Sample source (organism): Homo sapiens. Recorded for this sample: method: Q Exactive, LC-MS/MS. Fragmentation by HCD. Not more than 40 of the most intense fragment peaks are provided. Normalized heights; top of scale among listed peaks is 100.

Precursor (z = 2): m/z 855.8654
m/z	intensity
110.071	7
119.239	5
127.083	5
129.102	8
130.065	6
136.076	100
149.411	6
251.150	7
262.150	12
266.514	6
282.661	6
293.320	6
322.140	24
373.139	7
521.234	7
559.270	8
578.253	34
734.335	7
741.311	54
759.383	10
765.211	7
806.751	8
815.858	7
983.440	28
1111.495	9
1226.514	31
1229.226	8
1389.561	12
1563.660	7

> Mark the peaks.
262.150 -> y2 | 521.234 -> y5 | 578.253 -> y6 | 741.311 -> y7 | 983.440 -> y9 | 1111.495 -> y10 | 1226.514 -> y11 | 322.140 -> b3 | 136.076 -> immonium Y

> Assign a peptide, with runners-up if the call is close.
TGYYDQEIYGGSDSR
Assignment confidence: 99%

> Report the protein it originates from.
Splicing factor 3B subunit 1 (SF3B1, O75533), residues 36 to 50.

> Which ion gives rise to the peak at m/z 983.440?
What appears at m/z 983.440 is y9, namely the last 9 residues (EIYGGSDSR), charge 1+.